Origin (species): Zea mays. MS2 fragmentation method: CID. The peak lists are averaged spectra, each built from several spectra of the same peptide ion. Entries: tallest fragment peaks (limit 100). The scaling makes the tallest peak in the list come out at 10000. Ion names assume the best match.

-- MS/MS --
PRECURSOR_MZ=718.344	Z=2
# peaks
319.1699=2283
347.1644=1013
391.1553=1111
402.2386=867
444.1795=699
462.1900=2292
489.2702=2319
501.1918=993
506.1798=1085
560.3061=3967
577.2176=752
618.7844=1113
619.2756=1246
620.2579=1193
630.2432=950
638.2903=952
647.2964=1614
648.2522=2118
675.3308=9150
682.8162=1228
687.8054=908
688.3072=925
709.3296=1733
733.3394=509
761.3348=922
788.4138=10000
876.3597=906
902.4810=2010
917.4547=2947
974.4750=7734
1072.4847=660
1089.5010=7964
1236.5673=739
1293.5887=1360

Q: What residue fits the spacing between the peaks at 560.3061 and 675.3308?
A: Spacing 115.0247 -> aspartate (D), residue mass 115.0269.

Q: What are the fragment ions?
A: 402.2386 y3 | 489.2702 y4 | 560.3061 y5 | 675.3308 y6 | 788.4138 y7 | 917.4547 y8 | 974.4750 y9 | 1089.5010 y10 | 1236.5673 y11 | 618.7844 y11++ | 1293.5887 y12 | 647.2964 y12++ | 682.8162 y13++ | 347.1644 b4 | 462.1900 b5 | 648.2522 b7 | 761.3348 b8 | 876.3597 b9 | 638.2903 y12-H2O++ | 444.1795 b5-H2O | 630.2432 b7-H2O | 319.1699 a4 | 620.2579 a7 | 733.3394 a8 | 709.3296 p-H2O++ | 391.1553 AGFD internal | 619.2756 y11++ isotope

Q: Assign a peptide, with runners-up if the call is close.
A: AAGFDGELDASNIR [very strong]